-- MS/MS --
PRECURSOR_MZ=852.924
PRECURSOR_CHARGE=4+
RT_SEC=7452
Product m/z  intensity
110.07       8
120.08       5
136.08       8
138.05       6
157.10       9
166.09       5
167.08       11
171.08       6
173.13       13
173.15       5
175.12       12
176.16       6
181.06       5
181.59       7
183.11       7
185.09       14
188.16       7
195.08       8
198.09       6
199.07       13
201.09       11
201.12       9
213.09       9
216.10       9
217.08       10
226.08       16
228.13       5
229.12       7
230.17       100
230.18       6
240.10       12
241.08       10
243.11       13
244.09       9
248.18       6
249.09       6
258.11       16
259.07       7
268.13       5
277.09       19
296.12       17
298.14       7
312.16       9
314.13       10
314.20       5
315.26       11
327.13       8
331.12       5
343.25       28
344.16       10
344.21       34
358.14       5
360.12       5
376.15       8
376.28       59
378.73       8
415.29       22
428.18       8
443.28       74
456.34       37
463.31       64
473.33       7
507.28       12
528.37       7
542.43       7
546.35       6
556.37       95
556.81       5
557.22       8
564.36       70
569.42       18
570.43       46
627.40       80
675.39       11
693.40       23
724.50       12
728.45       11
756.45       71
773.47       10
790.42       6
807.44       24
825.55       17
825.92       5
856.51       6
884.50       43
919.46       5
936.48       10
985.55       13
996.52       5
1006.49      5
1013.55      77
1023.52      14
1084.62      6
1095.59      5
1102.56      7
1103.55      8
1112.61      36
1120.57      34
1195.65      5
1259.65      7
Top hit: (tmt)-NVIAEQEVM(ox)ETNQVESIEPSENETSK(tmt)
Confidence: 0.99
Molecular formula: C136[13C]8H236N34[15N]2O56S
Calculated monoisotopic mass: 3407.6656 Da
Bond coverage: 17 of 25
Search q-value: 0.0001
Precursor neutral mass: 3407.667 Da
Order taken from the database: E10-E18
Identified fragments:
mz,ion
376.28,y1
463.31,y2
564.36,y3
693.40,y4
807.44,y5
936.48,y6
1023.52,y7
1120.57,y8
344.21,b1
443.28,b2
556.37,b3
627.40,b4
756.45,b5
884.50,b6
1013.55,b7
1112.61,b8
1259.65,b9
546.35,y3-H2O
675.39,y4-H2O
790.42,y5-NH3
919.46,y6-NH3
1006.49,y7-NH3
1102.56,y8-H2O
1103.55,y8-NH3
996.52,b7-NH3
1095.59,b8-NH3
1195.65,b9-CH4SO
415.29,a2
528.37,a3
728.45,a5
856.51,a6
985.55,a7
1084.62,a8
157.10,int(PS-CO)
167.08,int(PS-H2O)
173.13,int(SI-CO)
183.11,int(SI-H2O)
185.09,int(PS)
198.09,int(TN-H2O)
199.07,int(ES-H2O)
201.09,int(AE)
201.12,int(SI)
216.10,int(TN)
217.08,int(ES)
226.08,int(EN-H2O)
228.13,int(QV)
229.12,int(EV)
240.10,int(EQ-H2O)
243.11,int(NQ)
244.09,int(EN)
249.09,int(M(ox)E-CO)
258.11,int(EQ)
259.07,int(M(ox)E-H2O)
277.09,int(M(ox)E)
296.12,int(EPS-H2O)
314.13,int(EPS)
331.12,int(SEN)
344.16,int(TNQ)
358.14,int(EVM(ox)-H2O)
376.15,int(EVM(ox))
428.18,int(PSEN)
557.22,int(PSENE)
230.17,tag ion

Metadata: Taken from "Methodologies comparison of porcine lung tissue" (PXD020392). The sample comes from Sus scrofa domesticus. Protease for the digest: trypsin. Peptides were fragmented with HCD and the spectra were recorded on Orbitrap Fusion Lumos.